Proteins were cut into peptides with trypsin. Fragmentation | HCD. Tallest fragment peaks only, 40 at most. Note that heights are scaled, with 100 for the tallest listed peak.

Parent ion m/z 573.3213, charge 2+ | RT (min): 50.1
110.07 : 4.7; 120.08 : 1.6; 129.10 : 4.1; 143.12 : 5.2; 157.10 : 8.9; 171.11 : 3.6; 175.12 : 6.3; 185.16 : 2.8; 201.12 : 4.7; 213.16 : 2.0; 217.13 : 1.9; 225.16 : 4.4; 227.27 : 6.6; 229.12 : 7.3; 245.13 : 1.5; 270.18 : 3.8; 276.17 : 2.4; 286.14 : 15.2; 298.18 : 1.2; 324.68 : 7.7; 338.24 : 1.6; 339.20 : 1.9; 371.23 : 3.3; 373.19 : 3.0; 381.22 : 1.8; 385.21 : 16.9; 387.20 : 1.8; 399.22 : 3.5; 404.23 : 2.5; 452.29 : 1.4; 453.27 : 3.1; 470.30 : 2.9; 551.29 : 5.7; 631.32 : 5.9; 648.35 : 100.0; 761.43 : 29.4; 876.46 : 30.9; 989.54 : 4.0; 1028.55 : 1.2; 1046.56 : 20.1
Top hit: VGLDLPFQTR, 99%
PTMs: none | Error: +3.5 ppm | Explained intensity: 89% | Backbone bonds with an ion: 9 of 9 | Observed mass: 1144.628 Da
Labelled peaks: 175.12 = y1, 276.17 = y2, 404.23 = y3, 551.29 = y4, 648.35 = y5, 324.68 = y5++, 761.43 = y6, 381.22 = y6++, 876.46 = y7, 989.54 = y8, 1046.56 = y9, 157.10 = b2, 270.18 = b3, 385.21 = b4, 387.20 = y3-NH3, 631.32 = y5-NH3, 1028.55 = y9-H2O, 129.10 = a2, 143.12 = GL-CO internal, 171.11 = GL internal, 201.12 = LD-CO internal, 217.13 = PF-CO internal, 229.12 = LD internal, 245.13 = PF internal, 286.14 = GLD internal, 373.19 = PFQ internal, 399.22 = GLDL internal, 120.08 = imm. F